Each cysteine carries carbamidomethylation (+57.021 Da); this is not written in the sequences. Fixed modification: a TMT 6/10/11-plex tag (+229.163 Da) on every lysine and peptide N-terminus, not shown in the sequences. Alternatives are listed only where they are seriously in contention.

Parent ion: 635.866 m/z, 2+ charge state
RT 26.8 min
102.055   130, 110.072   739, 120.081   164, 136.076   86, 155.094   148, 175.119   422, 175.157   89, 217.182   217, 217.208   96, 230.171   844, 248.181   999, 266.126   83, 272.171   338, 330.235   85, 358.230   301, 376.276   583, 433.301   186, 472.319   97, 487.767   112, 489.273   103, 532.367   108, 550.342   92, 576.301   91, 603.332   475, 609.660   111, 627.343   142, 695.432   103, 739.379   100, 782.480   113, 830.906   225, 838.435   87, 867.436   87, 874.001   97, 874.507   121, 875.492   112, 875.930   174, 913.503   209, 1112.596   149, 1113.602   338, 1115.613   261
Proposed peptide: QMSYVGK
Confidence: 0.99
Modifications: only the fixed ones; Molecular formula: C51[13C]8H97N11[15N]2O15S; Theoretical neutral mass: 1269.7157 Da; Share of listed intensity explained: 31%; Measured neutral mass: 1269.717 Da
Fragment assignments: 136.076 is imm(Y) | 230.171 is cleaved tag | 330.235 is a1 | 358.230 is b1 | 376.276 is y1 | 433.301 is y2 | 489.273 is b2 | 532.367 is y3 | 576.301 is b3 | 695.432 is y4 | 838.435 is b5 | 913.503 is y6

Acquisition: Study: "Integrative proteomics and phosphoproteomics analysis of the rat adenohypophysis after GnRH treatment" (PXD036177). The sample material stems from Rattus norvegicus. Sample conditions: material: adenohypophysis; multiplexed conditions: negative control and GnRH (gonadorelin) treated. enzyme=trypsin. Spectra were acquired by HCD fragmentation; the instrument was Q Exactive HF.